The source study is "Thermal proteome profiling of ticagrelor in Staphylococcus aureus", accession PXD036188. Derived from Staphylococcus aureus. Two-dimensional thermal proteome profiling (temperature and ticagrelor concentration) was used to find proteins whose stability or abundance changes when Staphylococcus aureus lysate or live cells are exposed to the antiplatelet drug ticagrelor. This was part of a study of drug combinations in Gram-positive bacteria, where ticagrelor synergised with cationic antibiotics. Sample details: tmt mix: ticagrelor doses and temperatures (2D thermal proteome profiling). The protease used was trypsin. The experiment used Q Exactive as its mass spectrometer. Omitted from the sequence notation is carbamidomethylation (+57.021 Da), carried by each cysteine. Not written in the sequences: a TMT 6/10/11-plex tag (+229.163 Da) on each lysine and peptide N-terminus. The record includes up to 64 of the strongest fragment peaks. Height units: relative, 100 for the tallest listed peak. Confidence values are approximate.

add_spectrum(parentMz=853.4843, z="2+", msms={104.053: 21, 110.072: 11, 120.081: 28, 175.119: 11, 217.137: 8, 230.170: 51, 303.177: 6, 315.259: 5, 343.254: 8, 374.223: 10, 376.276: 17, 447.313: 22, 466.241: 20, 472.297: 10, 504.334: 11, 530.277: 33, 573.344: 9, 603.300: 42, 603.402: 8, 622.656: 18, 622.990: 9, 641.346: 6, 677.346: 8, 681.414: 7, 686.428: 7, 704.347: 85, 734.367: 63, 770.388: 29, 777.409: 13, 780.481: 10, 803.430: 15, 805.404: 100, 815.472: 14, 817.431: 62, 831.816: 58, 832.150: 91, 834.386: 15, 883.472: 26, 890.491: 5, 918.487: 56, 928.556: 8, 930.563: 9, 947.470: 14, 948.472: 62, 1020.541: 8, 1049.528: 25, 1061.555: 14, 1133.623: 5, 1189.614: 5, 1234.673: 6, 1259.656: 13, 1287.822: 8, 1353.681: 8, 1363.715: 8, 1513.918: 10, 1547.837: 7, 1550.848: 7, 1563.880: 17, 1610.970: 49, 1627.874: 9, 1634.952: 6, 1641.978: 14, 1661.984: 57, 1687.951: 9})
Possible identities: {"IETIEISEDAK": "strong"}
Calculated monoisotopic mass: 1704.9551 Da
Error: -0.6 ppm
Intensity explained: 14%
Cleavages seen: 8 of 10
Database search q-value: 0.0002
Source protein: DNA-directed RNA polymerase subunit alpha (rpoA, P66705)
Position in protein: 9-19
Fragment annotation: 230.170 [cleaved tag], 447.313 [y(2)], 376.276 [y(1)], 815.472 [b(5)], 1259.656 [b(9)], 472.297 [b(2)], 573.344 [b(3)], 928.556 [b(6)], 1363.715 [y(10)], 343.254 [b(1)], 1020.541 [y(7)], 686.428 [b(4)], 1234.673 [y(9)], 1133.623 [y(8)], 315.259 [a(1)]